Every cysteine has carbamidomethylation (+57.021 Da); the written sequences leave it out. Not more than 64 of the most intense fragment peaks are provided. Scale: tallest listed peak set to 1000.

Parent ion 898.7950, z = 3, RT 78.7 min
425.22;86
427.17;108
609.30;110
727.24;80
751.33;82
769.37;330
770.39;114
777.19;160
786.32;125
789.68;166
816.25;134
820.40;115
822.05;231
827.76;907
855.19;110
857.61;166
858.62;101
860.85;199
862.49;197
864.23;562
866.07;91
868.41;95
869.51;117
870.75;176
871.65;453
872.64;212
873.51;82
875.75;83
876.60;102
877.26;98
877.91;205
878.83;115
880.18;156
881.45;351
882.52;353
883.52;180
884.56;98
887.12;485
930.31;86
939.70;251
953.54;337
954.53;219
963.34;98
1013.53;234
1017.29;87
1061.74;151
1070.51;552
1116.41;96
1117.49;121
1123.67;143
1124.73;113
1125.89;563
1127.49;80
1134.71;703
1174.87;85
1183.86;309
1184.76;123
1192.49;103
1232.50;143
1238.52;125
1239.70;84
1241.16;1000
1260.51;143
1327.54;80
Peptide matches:
1. NVNVQN[+0.9840]FHTSWKDGLALCALIHR (70%)
2. NVNVQ[+0.9840]NFHTSWKDGLALCALIHR (5%)
3. another sequence or form (25%)
Too few site-determining ions to place the modification firmly.
Precursor neutral mass: 2693.363 Da
Peak annotations, assuming the first:
y3	425.22
b4	427.17
y5	609.30
y6	769.37
y6 M+1	770.39
y13++	777.19
b13++	786.32
y14++	820.40
y21+++	827.76
b15++	871.65
y7	882.52
y7 M+1	883.52
y16++	939.70
y8	953.54
b17++	963.34
y17++	1013.53
y18++	1070.51
y10	1123.67
y10 M+1	1124.73
b20-NH3++	1127.49
y19++	1134.71
b21++	1192.49
y11	1238.52
y11 M+1	1239.70
y21++	1241.16
b22++	1260.51

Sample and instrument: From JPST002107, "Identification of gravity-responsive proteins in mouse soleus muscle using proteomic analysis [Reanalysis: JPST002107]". Sample source (organism): Mus musculus. Proteins were subjected to digestion with trypsin. Measured on LTQ Orbitrap Elite (CID). MS2 resolution: low (0.5 m/z tolerance).